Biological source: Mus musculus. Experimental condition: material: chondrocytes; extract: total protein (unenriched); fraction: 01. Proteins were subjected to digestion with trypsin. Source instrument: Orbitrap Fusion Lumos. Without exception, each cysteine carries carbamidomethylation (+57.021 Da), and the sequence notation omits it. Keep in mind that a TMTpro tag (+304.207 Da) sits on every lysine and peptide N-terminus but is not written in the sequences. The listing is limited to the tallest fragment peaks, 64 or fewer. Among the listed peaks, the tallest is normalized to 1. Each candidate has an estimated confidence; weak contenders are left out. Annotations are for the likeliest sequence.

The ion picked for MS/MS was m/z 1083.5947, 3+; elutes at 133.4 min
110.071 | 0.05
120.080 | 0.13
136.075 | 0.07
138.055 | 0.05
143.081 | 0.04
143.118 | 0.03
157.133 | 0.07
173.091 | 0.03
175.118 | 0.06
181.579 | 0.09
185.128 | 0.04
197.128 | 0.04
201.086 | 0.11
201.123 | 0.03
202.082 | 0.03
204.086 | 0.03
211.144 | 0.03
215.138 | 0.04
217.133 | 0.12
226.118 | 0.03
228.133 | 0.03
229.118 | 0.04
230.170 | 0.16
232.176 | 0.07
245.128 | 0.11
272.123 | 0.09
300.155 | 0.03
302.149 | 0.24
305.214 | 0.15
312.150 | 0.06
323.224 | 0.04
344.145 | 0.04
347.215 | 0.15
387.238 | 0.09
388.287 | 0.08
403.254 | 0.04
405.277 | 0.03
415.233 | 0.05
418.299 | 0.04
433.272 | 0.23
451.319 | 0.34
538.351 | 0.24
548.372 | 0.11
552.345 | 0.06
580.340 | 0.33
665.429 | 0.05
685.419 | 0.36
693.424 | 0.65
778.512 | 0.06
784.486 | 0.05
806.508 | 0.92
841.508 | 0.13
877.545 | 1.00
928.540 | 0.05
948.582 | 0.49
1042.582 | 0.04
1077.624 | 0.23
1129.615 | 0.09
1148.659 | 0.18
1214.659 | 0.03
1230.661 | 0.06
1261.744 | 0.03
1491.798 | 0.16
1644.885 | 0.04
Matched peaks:
y1	451.32
y2	538.35
y3	685.42
y4	784.49
y5	841.51
y6	928.54
y7	1042.58
y8	1129.62
y9	1230.66
y13	1644.89
b1	433.27
b2	580.34
b3	693.42
b4	806.51
b5	877.55
b6	948.58
b7	1077.62
b8	1148.66
b9	1261.74
b11	1491.80
a1	405.28
a2	552.35
a3	665.43
a4	778.51
int. AA	143.08
int. LA-CO	157.13
int. AE-CO	173.09
int. LA	185.13
int. IT-H2O	197.13
int. AE	201.09
int. ID-CO	201.12
int. SN	202.08
int. IP	211.14
int. IT	215.14
int. PF-CO	217.13
int. ID	229.12
int. PF	245.13
int. AAE	272.12
int. AID	300.16
int. PFG	302.15
int. IDD	344.15
int. IPFG	415.23
Imm-F	120.08
intact tag	305.21
Candidate sequences: {"QFLLAAEAIDDIPFGITSNSGVFSK": 0.99}
Calculated mass: 3247.7626 Da
Matched intensity: 85%
Cleavages seen: 20 of 24
Source protein: Protein disulfide-isomerase (P4hb, P09103)
Species: Mus musculus
Observed mass: 3247.762 Da
Order not shown by the fragments: P13-I16